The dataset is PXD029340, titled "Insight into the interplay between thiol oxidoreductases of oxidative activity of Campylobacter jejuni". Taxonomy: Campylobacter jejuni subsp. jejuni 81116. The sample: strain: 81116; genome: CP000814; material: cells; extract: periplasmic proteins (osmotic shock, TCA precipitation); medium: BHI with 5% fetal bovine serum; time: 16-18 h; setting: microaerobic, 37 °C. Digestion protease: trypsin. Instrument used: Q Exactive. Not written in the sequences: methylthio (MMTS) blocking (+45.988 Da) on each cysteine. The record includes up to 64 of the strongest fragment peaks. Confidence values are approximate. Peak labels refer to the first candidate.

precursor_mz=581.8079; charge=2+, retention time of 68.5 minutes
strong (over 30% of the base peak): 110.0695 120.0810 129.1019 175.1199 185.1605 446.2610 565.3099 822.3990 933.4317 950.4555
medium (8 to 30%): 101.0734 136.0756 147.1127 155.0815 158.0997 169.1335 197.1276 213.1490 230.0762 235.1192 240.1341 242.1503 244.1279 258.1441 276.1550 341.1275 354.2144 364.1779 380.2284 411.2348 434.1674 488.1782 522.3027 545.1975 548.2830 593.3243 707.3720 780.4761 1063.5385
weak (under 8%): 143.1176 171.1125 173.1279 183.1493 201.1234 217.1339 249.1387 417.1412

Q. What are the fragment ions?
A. 147.1127 (y_1 +K); 276.1550 (y_2 +E); 446.2610 (y_4 +GI); 593.3243 (y_5 +F); 707.3720 (y_6 +N); 822.3990 (y_7 +D); 950.4555 (y_8 +Q); 1063.5385 (y_9 +L); 129.1019 (y_1-H2O); 258.1441 (y_2-H2O); 933.4317 (y_8-NH3); 434.1674 (int. DNFG); 120.0810 (imm F)

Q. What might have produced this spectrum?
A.
1. VLQDNFGIEK	confident, 99%

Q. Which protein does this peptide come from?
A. Glyceraldehyde-3-phosphate dehydrogenase (gap, A0A5Y9E115), residues 161 to 170 (shared; other genes: 3).

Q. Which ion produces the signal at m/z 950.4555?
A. The signal at m/z 950.4555 corresponds to y_8, namely the last 8 residues (QDNFGIEK), charge 1+.